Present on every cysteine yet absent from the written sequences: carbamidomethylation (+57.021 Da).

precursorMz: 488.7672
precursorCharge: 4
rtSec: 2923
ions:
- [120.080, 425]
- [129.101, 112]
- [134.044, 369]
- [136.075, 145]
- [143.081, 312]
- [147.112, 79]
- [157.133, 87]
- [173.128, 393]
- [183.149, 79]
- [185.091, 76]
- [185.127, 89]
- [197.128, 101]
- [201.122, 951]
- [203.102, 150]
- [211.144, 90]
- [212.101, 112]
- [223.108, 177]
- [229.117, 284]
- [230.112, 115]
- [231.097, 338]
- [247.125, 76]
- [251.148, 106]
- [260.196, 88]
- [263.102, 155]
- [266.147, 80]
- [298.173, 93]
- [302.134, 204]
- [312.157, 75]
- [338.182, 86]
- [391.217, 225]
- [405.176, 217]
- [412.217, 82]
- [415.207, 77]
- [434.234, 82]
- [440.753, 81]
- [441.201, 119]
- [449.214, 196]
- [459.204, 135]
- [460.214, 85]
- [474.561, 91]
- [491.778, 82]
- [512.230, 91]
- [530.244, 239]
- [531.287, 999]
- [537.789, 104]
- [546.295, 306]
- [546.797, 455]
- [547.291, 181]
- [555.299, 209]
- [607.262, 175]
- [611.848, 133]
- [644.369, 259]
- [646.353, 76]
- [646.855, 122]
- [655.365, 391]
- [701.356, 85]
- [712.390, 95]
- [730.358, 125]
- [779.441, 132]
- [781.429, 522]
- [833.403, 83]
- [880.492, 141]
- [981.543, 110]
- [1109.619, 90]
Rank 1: DLTEAISIQTVHLPATSR
Conf.: 99%
Alternative assignments: none
Mods: none
Molecular formula: C84H142N24O29
Explained intensity: 64%
Backbone bonds with an ion: 12 of 17
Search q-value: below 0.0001
Stretches of unproven order: D1-L2, T3-E4, A15-R18
Matched peaks:
ion	m/z
y4	434.23
y5	531.29
y5++	266.15
y6	644.37
y7	781.43
y7++	391.22
y8	880.49
y8++	440.75
y9	981.54
y10++	555.30
y11++	611.85
y12++	655.37
b2	229.12
b4	459.20
b5	530.24
b7	730.36
y10-H2O++	546.30
y10-NH3++	546.80
y12-H2O++	646.35
y12-NH3++	646.86
b3-H2O	312.16
b4-H2O	441.20
b5-H2O	512.23
a2	201.12
AI-CO internal	157.13
LP-CO internal	183.15
AI internal	185.13
TE-CO internal	203.10
LP internal	211.14
QT-H2O internal	212.10
QT internal	230.11
TE internal	231.10
HL internal	251.15
TEA internal	302.13
TVH internal	338.18

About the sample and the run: Sample: Caenorhabditis elegans. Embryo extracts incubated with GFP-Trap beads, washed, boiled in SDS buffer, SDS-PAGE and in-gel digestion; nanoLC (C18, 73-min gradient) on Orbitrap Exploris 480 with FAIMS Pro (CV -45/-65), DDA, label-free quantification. The sample: material: embryos; treatment: heat stress (26 °C); extract: GFP-Trap immunoprecipitation. Proteins were proteolysed with trypsin. Instrument used: Orbitrap Exploris 480. Fragmentation used: HCD.